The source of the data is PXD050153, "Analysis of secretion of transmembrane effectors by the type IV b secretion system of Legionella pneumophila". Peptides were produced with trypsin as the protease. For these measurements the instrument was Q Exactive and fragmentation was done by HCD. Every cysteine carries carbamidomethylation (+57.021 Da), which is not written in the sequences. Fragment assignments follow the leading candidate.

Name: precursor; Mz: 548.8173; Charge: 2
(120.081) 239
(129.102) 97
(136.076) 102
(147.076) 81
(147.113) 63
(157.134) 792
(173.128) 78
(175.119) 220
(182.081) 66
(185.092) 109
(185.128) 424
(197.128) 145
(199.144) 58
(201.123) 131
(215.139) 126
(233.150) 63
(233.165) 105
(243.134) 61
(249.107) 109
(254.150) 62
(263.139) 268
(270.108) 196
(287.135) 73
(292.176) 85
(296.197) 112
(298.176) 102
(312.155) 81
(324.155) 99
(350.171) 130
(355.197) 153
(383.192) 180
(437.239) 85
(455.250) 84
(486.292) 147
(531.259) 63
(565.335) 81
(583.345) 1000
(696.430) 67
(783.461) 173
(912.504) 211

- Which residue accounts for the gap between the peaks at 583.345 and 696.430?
  Delta = 113.085; match: leucine or isoleucine (L/I) (residue mass 113.084).

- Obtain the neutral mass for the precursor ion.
  It comes to 1095.620 Da, via (m/z − 1.00728) × 2.

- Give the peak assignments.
  - 129.102: y1-H2O
- 147.113: y1
- 157.134: a2
- 173.128: int SL-CO
- 185.128: b2
- 201.123: int SL
- 215.139: int LE-CO
- 243.134: int LE
- 292.176: y5^2
- 298.176: int SLP
- 324.155: int PPE
- 383.192: b4-H2O
- 437.239: int LPPE
- 486.292: y4
- 565.335: y5-H2O
- 583.345: y5
- 696.430: y6
- 783.461: y7
- 912.504: y8

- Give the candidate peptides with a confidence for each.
  #1 ALESLPPEIK: 0.99

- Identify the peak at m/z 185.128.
  m/z 185.128: b2, the first 2 residues (AL), charge 1+.

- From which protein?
  SPOR domain-containing protein (JBJ86_07560, A0A2S6F6M3), residues 151 to 160; the same sequence is also encoded elsewhere (other genes: 5).

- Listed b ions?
  b2.